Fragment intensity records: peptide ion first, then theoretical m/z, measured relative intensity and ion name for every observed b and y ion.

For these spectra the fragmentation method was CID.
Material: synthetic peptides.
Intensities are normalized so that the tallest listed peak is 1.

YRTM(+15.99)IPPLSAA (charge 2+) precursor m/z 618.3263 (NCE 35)
248.1241/0.11 [y3]
320.1717/0.05 [b2]
361.2082/0.02 [y4]
389.6995/0.02 [b6²⁺]
438.2258/0.04 [b7²⁺]
458.2609/0.06 [y5]
494.7679/0.22 [b8²⁺]
536.7946/0.06 [y10²⁺]
538.2839/0.39 [b9²⁺]
555.3137/0.87 [y6]
568.2548/0.26 [b4]
573.8024/1.00 [b10²⁺]
668.3978/0.02 [y7]
681.3389/0.86 [b5]
778.3916/0.07 [b6]
875.4444/0.02 [b7]
916.4808/0.08 [y9]
988.5284/0.43 [b8]
1075.5604/0.07 [b9]

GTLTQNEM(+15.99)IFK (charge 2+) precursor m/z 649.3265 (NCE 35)
294.1812/0.42 [y2]
373.2082/0.23 [b4]
407.2653/0.21 [y3]
463.2260/0.07 [y7²⁺]
501.2667/0.12 [b5]
513.7499/0.63 [y8²⁺]
554.3007/0.26 [y4]
570.2919/1.00 [y9²⁺]
615.3097/0.07 [b6]
620.8157/0.05 [y10²⁺]
683.3433/0.26 [y5]
744.3522/0.05 [b7]
797.3862/0.84 [y6]
891.3876/0.07 [b8]
925.4448/0.72 [y7]
1004.4717/0.23 [b9]
1026.4924/0.74 [y8]
1139.5765/0.05 [y9]
1151.5402/0.28 [b10]

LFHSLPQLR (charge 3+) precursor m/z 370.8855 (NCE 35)
175.1190/0.02 [y1]
257.1608/1.00 [y4²⁺]
288.2030/0.21 [y2]
299.6710/0.18 [b5²⁺]
313.7029/0.01 [y5²⁺]
348.1974/0.07 [b6²⁺]
357.2189/0.06 [y6²⁺]
398.2187/0.06 [b3]
412.2267/0.05 [b7²⁺]
416.2616/0.20 [y3]
425.7483/0.06 [y7²⁺]
485.2507/0.08 [b4]
499.2825/0.20 [y8²⁺]
513.3143/0.53 [y4]
598.3348/0.21 [b5]

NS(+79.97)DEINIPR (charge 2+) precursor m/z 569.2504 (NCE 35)
175.1190/0.05 [y1]
272.1717/1.00 [y2]
282.0486/0.03 [b2]
306.6950/0.01 [y5²⁺]
385.2558/0.29 [y3]
397.0755/0.03 [b3]
428.7298/0.02 [y7²⁺]
499.2987/0.38 [y4]
512.2289/0.37 [y8²⁺]
526.1181/0.16 [b4]
612.3828/0.18 [y5]
639.2021/0.10 [b5]
741.4254/0.08 [y6]
753.2451/0.09 [b6]
856.4523/0.05 [y7]
866.3292/0.42 [b7]
963.3819/0.02 [b8]
1023.4507/0.02 [y8]

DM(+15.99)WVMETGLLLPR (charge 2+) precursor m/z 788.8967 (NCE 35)
263.0696/0.08 [b2]
272.1717/0.58 [y2]
385.2558/0.95 [y3]
449.1489/0.27 [b3]
449.7715/0.04 [y8²⁺]
498.3398/0.42 [y4]
515.2917/0.01 [y9²⁺]
548.2173/0.28 [b4]
611.4239/0.14 [y5]
657.8655/0.05 [y11²⁺]
668.4454/0.38 [y6]
679.2578/0.14 [b5]
731.3832/0.05 [y12²⁺]
769.4930/0.31 [y7]
808.3004/0.10 [b6]
898.5356/0.30 [y8]
909.3481/0.19 [b7]
966.3696/0.08 [b8]
1029.5762/0.83 [y9]
1079.4536/0.28 [b9]
1128.6445/0.23 [y10]
1192.5377/1.00 [b10]
1305.6217/0.84 [b11]
1314.7239/0.17 [y11]
1402.6746/0.02 [b12]

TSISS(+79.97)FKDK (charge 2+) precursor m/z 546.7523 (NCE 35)
189.0870/0.05 [b2]
262.1397/0.03 [y2]
302.1711/0.05 [b3]
389.2031/0.04 [b4]
390.2347/0.13 [y3]
416.1860/0.02 [b7²⁺]
452.7124/0.69 [y7²⁺]
473.6995/0.04 [b8²⁺]
496.2285/0.09 [y8²⁺]
537.3031/1.00 [y4]
703.2698/0.12 [b6]
704.3015/0.10 [y5]
791.3335/0.20 [y6]
831.3648/0.02 [b7]
904.4176/0.09 [y7]
946.3918/0.05 [b8]

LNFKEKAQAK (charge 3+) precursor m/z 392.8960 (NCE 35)
147.1128/0.03 [y1]
218.1499/0.02 [y2]
228.1343/0.15 [b2]
273.1739/0.03 [y5²⁺]
316.6738/0.01 [b5²⁺]
337.6952/0.02 [y6²⁺]
346.2085/0.02 [y3]
375.2027/0.06 [b3]
380.7213/0.21 [b6²⁺]
401.7427/0.06 [y7²⁺]
417.2456/0.10 [y4]
475.2769/1.00 [y8²⁺]
515.7877/0.07 [b9²⁺]
532.2984/0.96 [y9²⁺]
545.3406/0.05 [y5]
632.3402/0.01 [b5]
674.3832/0.06 [y6]

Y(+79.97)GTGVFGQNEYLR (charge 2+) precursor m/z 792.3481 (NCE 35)
288.2030/0.04 [y2]
301.0584/0.02 [b2]
402.1061/0.06 [b3]
451.2664/0.11 [y3]
459.1275/0.02 [b4]
513.7538/0.03 [y8²⁺]
558.1960/0.19 [b5]
580.3090/0.07 [y4]
591.7988/0.01 [y10²⁺]
642.3226/0.08 [y11²⁺]
670.8333/0.01 [y12²⁺]
694.3519/0.18 [y5]
705.2643/0.14 [b6]
762.2858/0.03 [b7]
822.4105/0.07 [y6]
879.4319/0.59 [y7]
890.3444/0.06 [b8]
1004.3873/0.03 [b9]
1026.5004/1.00 [y8]
1125.5687/0.07 [y9]
1133.4299/0.06 [b10]
1182.5902/0.13 [y10]
1296.4933/0.03 [b11]
1409.5773/0.06 [b12]

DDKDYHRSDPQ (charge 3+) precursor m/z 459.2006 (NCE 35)
147.0764/0.05 [y1]
231.0612/0.02 [b2]
244.1292/0.48 [y2]
359.1561/0.06 [y3]
370.1777/0.01 [y6²⁺]
387.6563/0.05 [b6²⁺]
446.1881/0.02 [y4]
451.7094/0.61 [y7²⁺]
465.7068/0.02 [b7²⁺]
474.1831/0.33 [b4]
509.2229/0.12 [y8²⁺]
566.7363/1.00 [b9²⁺]
573.2703/0.08 [y9²⁺]
602.2892/0.04 [y5]
615.2627/0.35 [b10²⁺]

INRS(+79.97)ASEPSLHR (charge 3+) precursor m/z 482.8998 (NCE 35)
175.1190/0.08 [y1]
213.1346/0.01 [y3²⁺]
228.1343/0.03 [b2]
276.1205/0.01 [b4²⁺]
305.1770/1.00 [y5²⁺]
312.1779/0.13 [y2]
355.1551/0.03 [b6²⁺]
369.6983/0.05 [y6²⁺]
384.2354/0.04 [b3]
413.2143/0.03 [y7²⁺]
419.6764/0.23 [b7²⁺]
425.2619/0.21 [y3]
448.7329/0.04 [y8²⁺]
468.2028/0.07 [b8²⁺]
512.2939/0.21 [y4]
532.2321/0.02 [y9²⁺]
551.2338/0.01 [b4]
609.3467/0.38 [y5]
610.2826/0.18 [y10²⁺]
636.7903/0.05 [b11²⁺]
667.3041/0.09 [y11²⁺]
709.3029/0.02 [b6]
738.3893/0.03 [y6]
838.3455/0.05 [b7]

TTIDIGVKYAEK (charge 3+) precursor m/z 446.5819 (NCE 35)
203.1026/0.08 [b2]
369.2133/0.02 [y6²⁺]
431.2137/0.03 [b4]
454.2660/0.19 [y8²⁺]
511.7795/0.05 [y9²⁺]
568.3215/1.00 [y10²⁺]
618.8453/0.08 [y11²⁺]

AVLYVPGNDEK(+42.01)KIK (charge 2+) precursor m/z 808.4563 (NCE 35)
284.1969/0.05 [b3]
388.2918/0.02 [y3]
447.2602/0.14 [b4]
535.7957/0.08 [y9²⁺]
546.3286/0.11 [b5]
558.3973/0.01 [y4]
585.3299/0.05 [y10²⁺]
666.8615/0.04 [y11²⁺]
687.4399/0.03 [y5]
700.4028/0.01 [b7]
723.4036/0.09 [y12²⁺]
735.4036/0.02 [b13²⁺]
772.9377/0.01 [y13²⁺]
916.5098/0.01 [y7]
973.5313/0.03 [y8]
1070.5841/1.00 [y9]
1169.6525/0.09 [y10]
1332.7158/0.03 [y11]
1469.7998/0.02 [b13]